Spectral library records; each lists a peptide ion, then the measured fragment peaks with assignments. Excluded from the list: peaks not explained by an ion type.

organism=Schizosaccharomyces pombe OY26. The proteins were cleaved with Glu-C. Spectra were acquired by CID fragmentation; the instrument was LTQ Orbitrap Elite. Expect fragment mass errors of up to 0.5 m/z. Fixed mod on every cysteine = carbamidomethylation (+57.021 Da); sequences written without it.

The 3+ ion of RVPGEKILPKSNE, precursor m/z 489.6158
228.2[106] = a2
256.1[162] = b2
381.8[648] = b7-H2O++
390.8[453] = b7++
400.9[205] = y7++
410.2[109] = b4
447.5[415] = b8++
539.3[612] = b5
540.3[128] = b5 iso1
556.3[164] = y5-H2O
559.8[138] = b10++
574.3[1000] = y5
575.2[257] = y5 iso1
603.5[106] = b11++
660.7[143] = b12++
667.4[423] = b6
668.4[119] = b6 iso1
687.3[450] = y6
688.3[126] = y6 iso1
780.6[68] = b7
800.4[154] = y7
801.4[57] = y7 iso1
893.6[58] = b8
ID confidence: 99%

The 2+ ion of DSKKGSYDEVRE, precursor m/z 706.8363
313.0[50] = b3-H2O
403.2[206] = y3
404.3[42] = y3 iso1
441.3[31] = b4-H2O
459.2[59] = b4
516.3[38] = b5
532.3[291] = y4
541.8[333] = y9++
585.2[49] = b6-H2O
605.8[171] = y10++
633.5[126] = b11++
640.3[83] = y11-H2O++
647.3[77] = y5
649.5[638] = y11++
810.3[128] = y6
811.3[55] = y6 iso1
881.4[61] = b8
897.4[182] = y7
898.5[56] = y7 iso1
936.4[50] = y8-H2O
954.4[1000] = y8
955.4[410] = y8 iso1
992.5[31] = b9-H2O
1010.3[51] = b9
1082.5[301] = y9
1083.6[146] = y9 iso1
ID confidence: 99%

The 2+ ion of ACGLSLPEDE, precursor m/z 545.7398
263.1[21] = y2
402.2[43] = b4
471.2[96] = b5-H2O
472.2[15] = b5-H2O iso1
489.2[1000] = y4 or b5
584.3[173] = b6-H2O or y5-H2O
602.3[630] = y5
603.3[42] = y5 iso1
689.4[64] = y6
943.4[37] = b9
ID confidence: 99%

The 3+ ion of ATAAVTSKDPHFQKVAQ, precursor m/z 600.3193
429.3[80] = y7++ or y11+++
469.0[105] = y8-H2O++
478.0[1000] = y8++
573.4[24] = y5
574.4[12] = y5 iso1
693.7[59] = y12++
720.4[120] = y6
721.5[37] = y6 iso1
743.3[25] = y13++
845.5[487] = b9
846.5[157] = b9 iso1
ID confidence: 99%

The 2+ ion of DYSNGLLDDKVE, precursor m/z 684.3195
251.1[309] = a2
279.2[162] = b2
375.3[136] = y3
490.1[246] = y4
537.3[156] = b5
545.3[192] = y10++
588.3[225] = y5-NH3
605.3[869] = y5
610.8[865] = b11++
632.3[170] = b6-H2O
633.3[191] = b6-NH3
650.4[343] = b6
718.4[1000] = y6
719.4[369] = y6 iso1
746.3[175] = b7-NH3
763.3[230] = b7
878.5[225] = b8
888.5[375] = y8
1002.6[215] = y9
1089.6[479] = y10
1090.5[179] = y10 iso1
1121.5[512] = b10
1122.5[148] = b10 iso1
1220.6[702] = b11
ID confidence: 99%